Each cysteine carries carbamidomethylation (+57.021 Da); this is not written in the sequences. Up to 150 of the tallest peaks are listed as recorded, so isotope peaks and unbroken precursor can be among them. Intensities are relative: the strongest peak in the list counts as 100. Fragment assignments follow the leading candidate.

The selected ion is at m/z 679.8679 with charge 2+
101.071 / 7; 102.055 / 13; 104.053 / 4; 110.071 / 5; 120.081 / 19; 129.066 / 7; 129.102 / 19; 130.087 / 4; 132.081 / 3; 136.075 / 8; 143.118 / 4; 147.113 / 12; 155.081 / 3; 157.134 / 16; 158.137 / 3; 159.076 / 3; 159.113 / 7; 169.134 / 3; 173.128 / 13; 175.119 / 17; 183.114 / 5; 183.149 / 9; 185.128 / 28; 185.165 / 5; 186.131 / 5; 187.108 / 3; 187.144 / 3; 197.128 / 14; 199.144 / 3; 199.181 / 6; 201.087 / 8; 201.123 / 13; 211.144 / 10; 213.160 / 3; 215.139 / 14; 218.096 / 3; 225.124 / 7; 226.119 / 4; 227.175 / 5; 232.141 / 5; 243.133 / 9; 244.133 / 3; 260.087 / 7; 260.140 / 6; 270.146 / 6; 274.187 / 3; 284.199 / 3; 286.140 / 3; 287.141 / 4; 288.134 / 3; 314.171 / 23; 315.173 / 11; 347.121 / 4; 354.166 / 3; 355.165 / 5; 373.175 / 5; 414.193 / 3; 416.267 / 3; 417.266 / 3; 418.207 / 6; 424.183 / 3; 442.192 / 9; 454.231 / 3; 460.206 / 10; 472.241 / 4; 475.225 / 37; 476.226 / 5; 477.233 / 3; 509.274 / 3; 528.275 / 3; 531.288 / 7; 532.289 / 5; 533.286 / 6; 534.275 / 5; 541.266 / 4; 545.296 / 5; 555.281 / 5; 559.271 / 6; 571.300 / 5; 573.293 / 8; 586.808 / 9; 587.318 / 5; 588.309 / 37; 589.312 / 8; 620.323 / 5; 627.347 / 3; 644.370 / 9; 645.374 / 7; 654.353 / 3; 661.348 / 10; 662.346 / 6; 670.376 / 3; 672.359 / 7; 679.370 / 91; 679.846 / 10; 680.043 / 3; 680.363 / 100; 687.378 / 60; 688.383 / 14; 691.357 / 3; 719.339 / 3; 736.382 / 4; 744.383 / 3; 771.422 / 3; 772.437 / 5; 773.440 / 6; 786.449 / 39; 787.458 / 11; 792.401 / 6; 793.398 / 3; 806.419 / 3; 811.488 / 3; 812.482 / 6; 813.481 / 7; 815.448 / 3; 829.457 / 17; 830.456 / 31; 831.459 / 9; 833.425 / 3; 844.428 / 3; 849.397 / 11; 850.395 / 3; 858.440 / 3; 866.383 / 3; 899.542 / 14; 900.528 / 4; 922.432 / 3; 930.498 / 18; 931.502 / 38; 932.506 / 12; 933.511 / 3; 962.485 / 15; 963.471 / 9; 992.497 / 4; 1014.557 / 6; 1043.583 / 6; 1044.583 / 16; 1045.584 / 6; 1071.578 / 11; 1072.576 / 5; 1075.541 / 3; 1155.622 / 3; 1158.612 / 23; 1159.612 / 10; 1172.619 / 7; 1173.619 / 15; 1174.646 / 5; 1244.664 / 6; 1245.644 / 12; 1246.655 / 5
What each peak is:
m/z 102.06: Imm-E
m/z 173.13: a2
m/z 175.12: y1
m/z 183.11: b2-H2O
m/z 201.12: b2
m/z 232.14: y2
m/z 260.09: internal SGD
m/z 270.15: b3-H2O
m/z 286.14: internal GDL
m/z 347.12: internal SSGD
m/z 373.18: internal SGDL
m/z 418.21: y4
m/z 442.19: b5-H2O
m/z 460.21: b5
m/z 475.23: y5
m/z 476.23: y5+i
m/z 477.23: y5+2i
m/z 545.30: a6
m/z 555.28: b6-H2O
m/z 571.30: y12-NH3²⁺
m/z 573.29: b6
m/z 588.31: y6
m/z 589.31: y6+i
m/z 654.35: b7-H2O
m/z 672.36: b7
m/z 687.38: y7
m/z 688.38: y7+i
m/z 771.42: b8
m/z 786.45: y8
m/z 787.46: y8+i
m/z 899.54: y9
m/z 1014.56: y10
m/z 1071.58: y11
m/z 1072.58: y11+i
m/z 1158.61: y12
m/z 1159.61: y12+i
m/z 1245.64: y13
m/z 1246.66: y13+i
Sequence: LSSGDLVVLGGEGR
Certainty: high
Chemical formula: C57H99N17O21; Backbone bonds with an ion: 12 of 13; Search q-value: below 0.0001; Precursor neutral mass: 1357.721 Da; Stretches of unproven order: G11-E12

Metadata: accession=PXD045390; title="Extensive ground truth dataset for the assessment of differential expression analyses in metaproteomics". Enzyme: trypsin. Precursors were fragmented using HCD; instrument: Orbitrap Exploris 480.